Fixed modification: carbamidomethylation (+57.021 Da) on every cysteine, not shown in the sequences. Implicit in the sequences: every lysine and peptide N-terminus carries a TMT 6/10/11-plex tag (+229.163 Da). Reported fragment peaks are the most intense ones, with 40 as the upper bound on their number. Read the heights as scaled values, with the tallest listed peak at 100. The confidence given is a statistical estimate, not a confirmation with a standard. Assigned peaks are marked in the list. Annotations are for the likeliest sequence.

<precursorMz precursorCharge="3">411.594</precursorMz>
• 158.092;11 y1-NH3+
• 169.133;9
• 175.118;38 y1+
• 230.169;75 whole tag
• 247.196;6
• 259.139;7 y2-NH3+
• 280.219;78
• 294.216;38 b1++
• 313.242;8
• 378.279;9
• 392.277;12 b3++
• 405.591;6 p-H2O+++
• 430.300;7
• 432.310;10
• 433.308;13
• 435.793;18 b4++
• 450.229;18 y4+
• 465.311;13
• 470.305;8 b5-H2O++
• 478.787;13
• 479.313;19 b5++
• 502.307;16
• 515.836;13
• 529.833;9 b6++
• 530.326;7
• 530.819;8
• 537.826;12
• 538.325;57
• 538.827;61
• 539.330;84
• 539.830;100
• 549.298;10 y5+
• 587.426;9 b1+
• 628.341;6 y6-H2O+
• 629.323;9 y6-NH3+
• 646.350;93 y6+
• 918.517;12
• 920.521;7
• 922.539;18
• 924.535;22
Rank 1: KPVSSTR (confidence 99%)
PTMs: only the fixed ones; Molecular formula: C48[13C]8H99N13[15N]2O15; Share of listed intensity explained: 40%; Measured neutral mass: 1231.760 Da; Order taken from the database: none

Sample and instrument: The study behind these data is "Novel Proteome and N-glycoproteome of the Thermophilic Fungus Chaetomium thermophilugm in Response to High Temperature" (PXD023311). Sampled organism(s): Thermochaetoides thermophila. The sample: strain: CGMCC 3.17990; material: mycelium; medium: CCM medium; time: 3 days growth; temperature: 30, 50 and 55 °C mixed in one TMT set; fraction: 14. Digestion was done with trypsin. Mass spectrometer: Q Exactive Plus. Fragmentation method: HCD.